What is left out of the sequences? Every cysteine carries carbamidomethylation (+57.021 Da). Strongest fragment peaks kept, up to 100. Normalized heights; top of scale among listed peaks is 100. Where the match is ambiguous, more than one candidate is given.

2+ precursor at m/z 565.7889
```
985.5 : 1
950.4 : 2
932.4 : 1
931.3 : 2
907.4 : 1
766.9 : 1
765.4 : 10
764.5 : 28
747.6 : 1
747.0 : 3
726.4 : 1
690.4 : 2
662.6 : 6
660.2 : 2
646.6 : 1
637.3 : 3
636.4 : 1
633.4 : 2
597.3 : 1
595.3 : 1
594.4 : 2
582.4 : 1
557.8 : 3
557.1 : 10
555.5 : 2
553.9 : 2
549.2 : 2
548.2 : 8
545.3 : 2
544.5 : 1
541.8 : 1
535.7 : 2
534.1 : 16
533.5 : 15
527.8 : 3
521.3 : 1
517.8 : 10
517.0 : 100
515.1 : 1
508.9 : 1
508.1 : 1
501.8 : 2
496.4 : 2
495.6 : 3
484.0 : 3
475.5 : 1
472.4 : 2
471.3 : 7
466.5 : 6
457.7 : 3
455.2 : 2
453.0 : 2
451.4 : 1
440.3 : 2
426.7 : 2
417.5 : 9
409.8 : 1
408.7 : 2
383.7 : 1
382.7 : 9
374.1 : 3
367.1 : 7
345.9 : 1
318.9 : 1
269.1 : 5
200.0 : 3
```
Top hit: AQS(+79.97)PPVPARK
How sure: very likely, 90%
Molecular formula: C46H80N15O16P
Monoisotopic mass: 1129.5645 Da
Error: -1.1 ppm
Bonds covered: 3 of 9
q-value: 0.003
From protein: Centrosome and spindle pole associated protein 1 (Cspp1, B2RX88)
Position in protein: 867-876
Species: Mus musculus
Neutral mass: 1129.563 Da
Residues the ladder does not order: A1-Q2, P4-V6, P7-K10
Peak identities:
ion	m/z
b2	200.0
b3-H3PO4	269.1
b3	367.1
y7^2	382.7
y8-H3PO4^2	417.5
y4	471.3
y4 M+1	472.4
parent-H3PO4^2	517.0
y7	764.5
y7 M+1	765.4
y8	931.3
y8 M+1	932.4

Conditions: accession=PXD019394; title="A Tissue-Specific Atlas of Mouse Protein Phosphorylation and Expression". This sample is of Mus musculus origin. The sample: run type: fraction series; material: testis; extract: phosphopeptides, SCX-IMAC enrichment; fraction: 10. Digestion of the proteins employed trypsin. MS/MS on LTQ Orbitrap, fragmentation by CID. Fragment tolerance: 0.5 m/z.